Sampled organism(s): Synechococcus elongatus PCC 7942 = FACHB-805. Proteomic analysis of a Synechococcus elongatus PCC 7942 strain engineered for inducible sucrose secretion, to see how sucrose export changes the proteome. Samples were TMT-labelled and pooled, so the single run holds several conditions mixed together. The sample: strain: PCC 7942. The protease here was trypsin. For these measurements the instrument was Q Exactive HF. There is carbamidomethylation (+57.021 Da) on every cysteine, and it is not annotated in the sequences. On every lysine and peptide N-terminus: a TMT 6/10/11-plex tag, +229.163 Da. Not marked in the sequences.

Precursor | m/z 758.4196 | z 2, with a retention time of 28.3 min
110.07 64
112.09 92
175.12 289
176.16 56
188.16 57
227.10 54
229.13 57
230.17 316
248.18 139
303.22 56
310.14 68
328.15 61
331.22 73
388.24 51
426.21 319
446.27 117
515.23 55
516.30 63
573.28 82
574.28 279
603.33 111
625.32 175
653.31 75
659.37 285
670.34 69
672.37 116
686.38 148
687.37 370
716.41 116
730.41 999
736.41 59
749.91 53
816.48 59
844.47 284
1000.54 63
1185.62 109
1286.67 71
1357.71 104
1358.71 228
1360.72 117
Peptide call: TGQSLQPETVAR [confident]
Modified residues: only the fixed ones
Elemental formula: C61[13C]4H111N18[15N]O22
Calculated monoisotopic mass: 1514.8256 Da
Precursor mass error: -0.6 ppm
Matched intensity: 36%
Bond coverage: 8 of 11
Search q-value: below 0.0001
Protein: 4-hydroxy-tetrahydrodipicolinate synthase (dapA, Q31M42)
Residues the ladder does not order: P7-E8, T9-A11
Peak assignments: 112.09 [imm. R-NH3] | 175.12 [y1] | 229.13 [y2-NH3] | 230.17 [tag ion] | 303.22 [a1] | 310.14 [internal PET-H2O] | 328.15 [internal PET] | 331.22 [b1] | 388.24 [b2] | 446.27 [y4] | 516.30 [b3] | 603.33 [b4] | 672.37 [y6] | 716.41 [b5] | 749.91 [prec-NH3(2+)] | 816.48 [a6] | 844.47 [b6] | 1000.54 [y9] | 1185.62 [y11]